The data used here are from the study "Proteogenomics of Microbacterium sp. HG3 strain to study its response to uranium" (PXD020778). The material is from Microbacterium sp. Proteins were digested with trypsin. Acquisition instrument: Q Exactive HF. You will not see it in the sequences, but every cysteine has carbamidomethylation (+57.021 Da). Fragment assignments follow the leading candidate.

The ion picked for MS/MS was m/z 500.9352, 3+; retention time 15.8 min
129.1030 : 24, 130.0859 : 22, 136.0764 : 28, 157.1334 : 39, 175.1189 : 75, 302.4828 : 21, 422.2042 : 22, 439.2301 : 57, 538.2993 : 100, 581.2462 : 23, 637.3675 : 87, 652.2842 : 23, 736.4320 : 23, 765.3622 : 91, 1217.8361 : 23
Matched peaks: [(175.1189, "y1+ +R"), (439.2301, "y3+ +YT"), (538.2993, "y4+ +V"), (637.3675, "y5+ +V"), (736.4320, "y6+ +V"), (765.3622, "b7+"), (422.2042, "y3-NH3+"), (157.1334, "a2+"), (136.0764, "imm Y")]
Leading candidate: LADRGHDVVVYTR
Estimated probability: 90%
Lower-ranked matches: nothing close
Mods: none; Mass error: -0.5 ppm; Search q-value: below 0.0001; Precursor neutral mass: 1499.784 Da; Residues the ladder does not order: L1-D7, Y11-T12